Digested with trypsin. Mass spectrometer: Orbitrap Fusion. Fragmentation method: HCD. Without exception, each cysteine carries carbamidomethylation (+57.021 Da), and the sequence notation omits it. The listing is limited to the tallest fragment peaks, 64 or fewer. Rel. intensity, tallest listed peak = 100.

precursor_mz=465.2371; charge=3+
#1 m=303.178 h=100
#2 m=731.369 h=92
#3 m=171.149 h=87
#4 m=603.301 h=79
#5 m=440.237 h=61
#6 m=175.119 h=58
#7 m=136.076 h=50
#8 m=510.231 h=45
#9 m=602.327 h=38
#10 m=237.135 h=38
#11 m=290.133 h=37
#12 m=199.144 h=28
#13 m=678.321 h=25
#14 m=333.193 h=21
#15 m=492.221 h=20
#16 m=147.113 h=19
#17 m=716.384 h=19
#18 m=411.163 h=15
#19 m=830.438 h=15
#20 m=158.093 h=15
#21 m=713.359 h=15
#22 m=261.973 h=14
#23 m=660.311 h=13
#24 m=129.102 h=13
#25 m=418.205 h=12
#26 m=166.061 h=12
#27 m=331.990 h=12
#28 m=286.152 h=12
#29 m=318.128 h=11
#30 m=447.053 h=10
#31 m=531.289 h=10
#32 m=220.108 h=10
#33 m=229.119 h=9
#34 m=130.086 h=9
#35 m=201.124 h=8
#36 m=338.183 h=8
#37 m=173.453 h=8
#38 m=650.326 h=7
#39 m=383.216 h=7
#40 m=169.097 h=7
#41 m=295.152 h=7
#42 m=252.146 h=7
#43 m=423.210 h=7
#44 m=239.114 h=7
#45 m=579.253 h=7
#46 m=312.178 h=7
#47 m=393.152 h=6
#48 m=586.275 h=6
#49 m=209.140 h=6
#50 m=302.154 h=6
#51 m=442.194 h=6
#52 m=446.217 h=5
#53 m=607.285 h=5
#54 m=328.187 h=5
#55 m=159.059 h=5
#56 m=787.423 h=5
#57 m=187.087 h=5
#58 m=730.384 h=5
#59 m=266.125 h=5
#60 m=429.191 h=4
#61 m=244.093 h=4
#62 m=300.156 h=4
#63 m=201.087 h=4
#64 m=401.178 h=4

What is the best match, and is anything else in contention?
VHTGDPAIYGAHR (high, 99%)

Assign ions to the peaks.
  136.08 Imm-Y
  158.09 y1-NH3
  169.10 int. PA
  175.12 y1
  209.14 a2
  237.14 b2
  239.11 int. HT
  266.13 int. GAH
  295.15 y2-NH3
  302.15 y5++
  312.18 y2
  338.18 b3
  383.22 y3
  411.16 int. HTGD
  423.21 y4-NH3
  429.19 int. YGAH
  440.24 y4
  492.22 b5-H2O
  510.23 b5
  586.28 y5-NH3
  603.30 y5
  607.29 b6
  650.33 a7
  660.31 b7-H2O
  678.32 b7
  716.38 y6
  787.42 y7

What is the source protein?
Precorrin-4 C(11)-methyltransferase (cobM, D5R9Z9), residues 84 to 96.

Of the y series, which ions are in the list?
y1, y2, y3, y4, y5, y6 and y7.

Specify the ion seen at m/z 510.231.
The annotation at m/z 510.231 is b5, which stands for the first 5 residues (VHTGD), charge 1+.